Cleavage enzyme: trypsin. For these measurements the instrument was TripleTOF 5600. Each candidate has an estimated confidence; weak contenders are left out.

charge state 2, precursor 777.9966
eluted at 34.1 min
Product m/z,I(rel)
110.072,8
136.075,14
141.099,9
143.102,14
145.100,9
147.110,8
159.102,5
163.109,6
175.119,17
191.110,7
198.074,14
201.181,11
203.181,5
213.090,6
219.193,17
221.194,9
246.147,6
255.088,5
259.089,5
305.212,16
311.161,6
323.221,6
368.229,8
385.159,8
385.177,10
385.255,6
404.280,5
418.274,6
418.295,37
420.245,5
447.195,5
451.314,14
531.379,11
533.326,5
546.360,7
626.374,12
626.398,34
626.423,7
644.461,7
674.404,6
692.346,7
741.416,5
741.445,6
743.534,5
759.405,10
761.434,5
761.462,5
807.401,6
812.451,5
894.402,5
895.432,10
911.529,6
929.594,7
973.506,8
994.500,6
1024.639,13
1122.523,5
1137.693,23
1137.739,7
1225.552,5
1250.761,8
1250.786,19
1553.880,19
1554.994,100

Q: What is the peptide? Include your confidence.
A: [+304.2054]-IIIVAN[+0.9840]QLPIR [99%]

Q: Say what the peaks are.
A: 418.295 b1 | 626.398 y5 | 1137.693 y10 | 175.119 y1 | 305.212 intact tag | 531.379 b2 | 368.229 y3-NH3 | 1250.761 b9-NH3 | 929.594 b6 | 644.461 b3 | 911.529 y8 | 385.255 y3 | 741.416 y6 | 812.451 y7 | 743.534 b4

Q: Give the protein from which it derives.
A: alpha,alpha-trehalose-phosphate synthase (UDP-forming) (Ahy_A03g010784, A0A445DNG9), residues 63 to 73 (shared; other genes: 1).

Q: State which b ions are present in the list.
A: b1, b2, b3, b4 and b6.

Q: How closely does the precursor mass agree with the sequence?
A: The calculated m/z equals 777.9979; accordingly, the error equals -1.6 ppm.